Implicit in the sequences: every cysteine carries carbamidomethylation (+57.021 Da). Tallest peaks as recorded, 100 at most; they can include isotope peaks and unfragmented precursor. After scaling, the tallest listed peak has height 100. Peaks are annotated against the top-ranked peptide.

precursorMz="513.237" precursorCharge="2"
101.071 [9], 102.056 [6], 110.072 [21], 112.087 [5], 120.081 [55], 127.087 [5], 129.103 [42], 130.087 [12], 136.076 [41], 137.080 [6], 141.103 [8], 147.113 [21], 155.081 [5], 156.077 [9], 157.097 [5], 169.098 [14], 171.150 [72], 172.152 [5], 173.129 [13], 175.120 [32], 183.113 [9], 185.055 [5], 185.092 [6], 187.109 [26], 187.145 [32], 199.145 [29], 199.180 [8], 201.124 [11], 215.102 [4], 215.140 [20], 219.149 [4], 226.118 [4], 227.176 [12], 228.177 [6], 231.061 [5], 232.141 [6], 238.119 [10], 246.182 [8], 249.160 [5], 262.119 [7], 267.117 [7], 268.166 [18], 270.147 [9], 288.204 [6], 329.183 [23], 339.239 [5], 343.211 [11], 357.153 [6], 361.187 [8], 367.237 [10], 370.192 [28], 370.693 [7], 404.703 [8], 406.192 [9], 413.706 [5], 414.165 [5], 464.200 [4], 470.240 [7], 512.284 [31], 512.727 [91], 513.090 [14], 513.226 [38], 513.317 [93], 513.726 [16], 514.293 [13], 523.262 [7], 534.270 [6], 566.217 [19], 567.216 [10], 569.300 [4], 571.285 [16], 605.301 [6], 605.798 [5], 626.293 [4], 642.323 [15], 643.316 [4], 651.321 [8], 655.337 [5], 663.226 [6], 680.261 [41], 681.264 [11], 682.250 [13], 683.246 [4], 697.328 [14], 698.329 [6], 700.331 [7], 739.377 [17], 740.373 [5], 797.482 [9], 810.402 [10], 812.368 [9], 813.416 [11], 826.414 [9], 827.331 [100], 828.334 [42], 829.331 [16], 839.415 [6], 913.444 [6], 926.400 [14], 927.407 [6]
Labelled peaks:
y1	175.120
y3	406.192
y4	566.217
y5	680.261
y6	827.331
y6(2+)	414.165
y7	926.400
b2	199.145
a2	171.150
int VFN	361.187
immonium R-17	112.087
immonium F	120.081
a2 iso1	172.152
y4 iso1	567.216
y5 iso1	681.264
y6 iso1	828.334
y6 iso2	829.331
y7 iso1	927.407
Best hit: VVFNCACR
Confidence: 99%
Alternative assignments: none
Modifications: only the fixed ones
Source protein: Signal-induced proliferation-associated protein 1 (Sipa1, P46062)
Organism: Mus musculus
Neutral mass: 1024.459 Da
Order not shown by the fragments: A6-C7

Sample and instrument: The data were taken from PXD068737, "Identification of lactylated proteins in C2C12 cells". The sample originates from Mus musculus. Sample details: strain: C2C12; material: cells; treatment: lactate; dose: 50 mM; extract: anti-lactyl-lysine immunoprecipitation. The protein sample was treated with trypsin for digestion. Fragment spectra were generated by HCD and measured on Orbitrap Exploris 480.